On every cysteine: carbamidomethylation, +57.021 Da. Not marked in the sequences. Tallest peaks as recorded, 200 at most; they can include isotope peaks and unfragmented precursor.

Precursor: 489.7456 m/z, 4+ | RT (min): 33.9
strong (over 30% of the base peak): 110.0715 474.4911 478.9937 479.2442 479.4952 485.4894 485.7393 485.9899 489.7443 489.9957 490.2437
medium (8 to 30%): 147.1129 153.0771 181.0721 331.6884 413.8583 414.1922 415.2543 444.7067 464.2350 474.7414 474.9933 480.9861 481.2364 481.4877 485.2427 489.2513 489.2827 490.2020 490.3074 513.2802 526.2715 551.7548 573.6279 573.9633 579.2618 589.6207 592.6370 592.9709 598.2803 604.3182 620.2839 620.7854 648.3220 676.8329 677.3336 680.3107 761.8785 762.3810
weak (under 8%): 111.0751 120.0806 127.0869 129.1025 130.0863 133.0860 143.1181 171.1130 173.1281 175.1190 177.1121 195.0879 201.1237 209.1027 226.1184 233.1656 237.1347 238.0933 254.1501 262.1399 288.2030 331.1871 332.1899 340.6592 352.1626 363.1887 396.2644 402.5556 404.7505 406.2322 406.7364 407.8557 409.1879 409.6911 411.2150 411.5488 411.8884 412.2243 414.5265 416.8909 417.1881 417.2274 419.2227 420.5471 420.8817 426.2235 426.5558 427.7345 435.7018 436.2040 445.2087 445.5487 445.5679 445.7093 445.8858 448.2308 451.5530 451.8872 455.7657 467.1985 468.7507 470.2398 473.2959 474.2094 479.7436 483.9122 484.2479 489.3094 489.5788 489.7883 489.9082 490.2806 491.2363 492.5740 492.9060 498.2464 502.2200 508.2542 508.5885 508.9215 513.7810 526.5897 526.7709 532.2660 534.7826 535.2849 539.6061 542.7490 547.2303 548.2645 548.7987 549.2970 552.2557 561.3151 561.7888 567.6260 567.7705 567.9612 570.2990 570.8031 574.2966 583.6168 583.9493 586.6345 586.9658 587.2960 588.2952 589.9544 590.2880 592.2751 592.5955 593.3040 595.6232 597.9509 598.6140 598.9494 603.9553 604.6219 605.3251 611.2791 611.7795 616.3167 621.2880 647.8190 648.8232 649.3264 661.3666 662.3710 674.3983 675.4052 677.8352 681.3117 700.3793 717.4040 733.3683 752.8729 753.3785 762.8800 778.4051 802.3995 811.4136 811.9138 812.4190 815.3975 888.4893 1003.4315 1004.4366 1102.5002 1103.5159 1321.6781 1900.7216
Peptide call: [Carbamyl]-HGPVGLLHVDAHTDTTDK
Confidence: 0.99
Other contenders: none close
Formula: C83H130N26O29
Mass error: +1.8 ppm
Matched intensity: 52%
Bonds covered: 17 of 17
Source protein: Guanidino acid hydrolase, mitochondrial (AGMAT, Q9BSE5)
Protein positions: 176-193
Precursor neutral mass: 1954.953 Da
Residues whose order the peaks leave open: none
Ion assignments:
mz,ion
110.0715,imm. H
111.0751,imm. H isotope
129.1025,y1-H2O
130.0863,y1-NH3
143.1181,GL-CO internal
147.1129,y1
153.0771,a1
171.1130,GL internal
181.0721,b1
209.1027,AH internal
237.1347,HV internal
238.0933,b2
254.1501,GPV internal
262.1399,y2
340.6592,y6^2
352.1626,HVD internal
363.1887,y3
409.1879,y7^2
409.6911,y7^2 isotope
413.8583,y11^3
414.1922,y11^3 isotope
414.5265,y11^3 2nd isotope
426.2235,b12^3
426.5558,b12^3 isotope
427.7345,b8^2
435.7018,y8-H2O^2
436.2040,y8-H2O^2 isotope
444.7067,y8^2
445.2087,y8^2 isotope
445.7093,y8^2 2nd isotope
451.5530,y12^3
451.8872,y12^3 isotope
464.2350,y4
485.2427,parent-H2O^4
485.4894,parent-NH3^4
485.7393,parent-NH3^4 isotope
485.9899,parent-NH3^4 2nd isotope
489.7443,parent^4
489.9957,parent^4 isotope
490.2437,parent^4 2nd isotope
498.2464,b14^3
502.2200,y9^2
508.2542,y14^3
508.5885,y14^3 isotope
508.9215,y14^3 2nd isotope
534.7826,b10^2
535.2849,b10^2 isotope
542.7490,y10-H2O^2
551.7548,y10^2
552.2557,y10^2 isotope
570.2990,b11^2
570.8031,b11^2 isotope
573.6279,y16^3
573.9633,y16^3 isotope
574.2966,y16^3 2nd isotope
579.2618,y5
592.6370,y17^3
592.9709,y17^3 isotope
593.3040,y17^3 2nd isotope
603.9553,b17^3
604.3182,b6
605.3251,b6 isotope
611.2791,y11-H2O^2
611.7795,y11-H2O^2 isotope
620.2839,y11^2
620.7854,y11^2 isotope
621.2880,y11^2 2nd isotope
680.3107,y6
681.3117,y6 isotope
717.4040,b7
733.3683,y13^2
752.8729,y14-H2O^2
753.3785,y14-H2O^2 isotope
761.8785,y14^2
762.3810,y14^2 isotope
762.8800,y14^2 2nd isotope
811.4136,y15^2
811.9138,y15^2 isotope
812.4190,y15^2 2nd isotope
1003.4315,y9
1004.4366,y9 isotope
1102.5002,y10

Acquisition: The specimen is from Homo sapiens. Experimental condition: clinical group: histologically normal; time: adult; material: kidney; extract: basic reversed-phase peptide fractionation; method: basic reversed-phase fractionation, LTQ Orbitrap Velos; fraction: 10. The digest was prepared with trypsin. The technique used to fragment the peptides was HCD.